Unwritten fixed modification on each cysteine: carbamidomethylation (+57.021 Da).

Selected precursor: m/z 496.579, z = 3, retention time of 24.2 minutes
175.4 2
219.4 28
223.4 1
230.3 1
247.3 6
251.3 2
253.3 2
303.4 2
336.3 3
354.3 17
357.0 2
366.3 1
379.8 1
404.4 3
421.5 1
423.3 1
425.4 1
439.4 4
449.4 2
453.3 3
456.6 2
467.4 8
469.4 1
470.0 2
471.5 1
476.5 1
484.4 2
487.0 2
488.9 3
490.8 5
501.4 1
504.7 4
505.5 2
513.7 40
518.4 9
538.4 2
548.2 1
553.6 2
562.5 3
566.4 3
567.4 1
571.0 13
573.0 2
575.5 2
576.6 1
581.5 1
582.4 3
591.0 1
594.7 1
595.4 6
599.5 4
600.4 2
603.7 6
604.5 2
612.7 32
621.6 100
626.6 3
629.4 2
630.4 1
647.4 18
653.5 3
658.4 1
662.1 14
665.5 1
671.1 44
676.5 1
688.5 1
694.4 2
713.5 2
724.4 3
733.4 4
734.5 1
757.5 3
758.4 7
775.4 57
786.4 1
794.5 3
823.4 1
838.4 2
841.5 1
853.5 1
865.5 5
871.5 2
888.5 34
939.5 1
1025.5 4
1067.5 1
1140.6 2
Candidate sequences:
1. FVTDHIQENTQR [almost certain, 99%]
Modifications: none
Chemical formula: C63H98N20O22
Theoretical neutral mass: 1486.7165 Da
Bond coverage: 9 of 11
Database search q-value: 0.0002
Fragment annotation: y3 at 404.4, y4 at 518.4, y5 at 647.4, y6 at 775.4, y7 at 888.5, y8 at 1025.5, y8^2 at 513.7, y9^2 at 571.0, y10^2 at 621.6, y11^2 at 671.1, b2 at 247.3, y6-18 at 757.5, y6-17 at 758.4, y7-17 at 871.5, y11-18^2 at 662.1, b5-18 at 582.4, a2 at 219.4

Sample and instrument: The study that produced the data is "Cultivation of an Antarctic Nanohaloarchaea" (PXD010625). The proteins had been digested by trypsin. Spectra from Orbitrap Fusion Lumos. Fragment m/z values are accurate only to about 0.5.